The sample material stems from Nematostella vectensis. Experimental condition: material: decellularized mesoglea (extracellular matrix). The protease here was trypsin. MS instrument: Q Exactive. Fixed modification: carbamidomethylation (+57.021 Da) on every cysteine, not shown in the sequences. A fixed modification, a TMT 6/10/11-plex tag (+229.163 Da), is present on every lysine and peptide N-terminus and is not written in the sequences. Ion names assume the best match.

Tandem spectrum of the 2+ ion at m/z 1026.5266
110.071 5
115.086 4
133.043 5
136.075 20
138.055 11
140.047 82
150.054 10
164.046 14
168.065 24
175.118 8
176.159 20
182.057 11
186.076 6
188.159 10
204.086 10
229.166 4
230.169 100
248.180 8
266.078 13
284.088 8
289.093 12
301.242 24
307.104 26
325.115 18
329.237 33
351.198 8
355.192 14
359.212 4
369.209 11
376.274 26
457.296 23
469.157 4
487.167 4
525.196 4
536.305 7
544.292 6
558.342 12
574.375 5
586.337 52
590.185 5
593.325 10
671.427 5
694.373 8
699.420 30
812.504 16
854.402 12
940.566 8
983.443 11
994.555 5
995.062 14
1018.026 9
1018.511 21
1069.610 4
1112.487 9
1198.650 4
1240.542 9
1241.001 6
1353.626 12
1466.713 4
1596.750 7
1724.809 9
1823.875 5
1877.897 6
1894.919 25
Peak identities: {"133.043": "immonium C(cam)", "230.169": "intact tag", "301.242": "a1", "329.237": "b1", "376.274": "y1", "457.296": "b2", "536.305": "y2", "558.342": "a3", "586.337": "b3", "593.325": "y3", "671.427": "a4", "694.373": "y4", "699.420": "b4", "812.504": "b5", "854.402": "y5", "940.566": "b6", "983.443": "y6", "1069.610": "b7", "1112.487": "y7", "1198.650": "b8", "1240.542": "y8", "1353.626": "y9", "1466.713": "y10"}
Call: VQEILQEQ(deam)CTGCK
ID confidence: 99%
Other possibilities: none found
Modifications: deamidation on Q8
Calculated monoisotopic mass: 2051.0433 Da
Intensity explained: 46%
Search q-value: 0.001
From protein: Uncharacterized protein (NEMVEDRAFT_v1g207295, A7S5X4)
Residues: 261-273
Protein's organism: Nematostella vectensis
Precursor neutral mass: 2051.039 Da
Residues whose order the peaks leave open: none